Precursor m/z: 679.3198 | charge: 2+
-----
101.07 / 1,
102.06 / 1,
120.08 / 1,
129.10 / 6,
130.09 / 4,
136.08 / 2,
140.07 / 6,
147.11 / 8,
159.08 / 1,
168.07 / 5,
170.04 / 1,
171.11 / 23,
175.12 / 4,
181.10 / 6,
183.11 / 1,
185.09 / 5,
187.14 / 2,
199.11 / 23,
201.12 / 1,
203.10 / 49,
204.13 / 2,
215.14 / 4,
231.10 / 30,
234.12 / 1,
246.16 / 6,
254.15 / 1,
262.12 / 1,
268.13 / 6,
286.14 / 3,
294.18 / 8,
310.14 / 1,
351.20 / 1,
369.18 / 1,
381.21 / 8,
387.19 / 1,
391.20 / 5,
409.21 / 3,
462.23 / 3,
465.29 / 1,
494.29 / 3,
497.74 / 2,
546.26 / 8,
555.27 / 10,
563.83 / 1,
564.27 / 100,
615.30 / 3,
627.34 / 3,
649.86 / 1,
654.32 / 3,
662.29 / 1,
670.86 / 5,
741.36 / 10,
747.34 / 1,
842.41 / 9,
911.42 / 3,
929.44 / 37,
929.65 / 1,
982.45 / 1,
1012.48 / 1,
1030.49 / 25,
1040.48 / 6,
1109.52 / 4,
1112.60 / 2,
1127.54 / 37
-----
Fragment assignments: 147.11 [y1] | 294.18 [y2] | 381.21 [y3] | 494.29 [y4] | 654.32 [y5] | 741.36 [y6] | 842.41 [y7] | 929.44 [y8] | 1030.49 [y9] | 1127.54 [y10] | 564.27 [y10^2] | 231.10 [b2] | 129.10 [y1-18] | 130.09 [y1-17] | 911.42 [y8-18] | 1012.48 [y9-18] | 1109.52 [y10-18] | 555.27 [y10-18^2] | 310.14 [b3-18] | 203.10 [a2] | 171.11 [internal-PT-28] | 181.10 [internal-PT-18] | 183.11 [internal-LS-18] | 199.11 [internal-PT] | 201.12 [internal-LS] | 268.13 [internal-PTS-18] | 286.14 [internal-PTS] | 387.19 [internal-PTST] | 102.06 [immonium E] | 120.08 [immonium F]
Candidates:
1) TEPTSTSC[Carbamidomethyl]LSFK | 99%
Modifications: carbamidomethylation on C8; Monoisotopic mass: 1356.6231 Da; Mass error: +1.4 ppm; Share of listed intensity explained: 82%; Bonds covered: 10 of 11; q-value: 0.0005; From protein: Glucose-methanol-choline oxidoreductase N-terminal domain-containing protein (PSYICH_LOCUS9199, A0A9P0CQW4); Residues: 116-127; Precursor neutral mass: 1356.625 Da

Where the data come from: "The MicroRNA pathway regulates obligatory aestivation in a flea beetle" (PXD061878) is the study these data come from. Organism(s): Psylliodes chrysocephalus. Sample conditions: material: whole body, adult females (pool of 4). Proteins were subjected to digestion with trypsin. Which instrument and fragmentation? Q Exactive and HCD.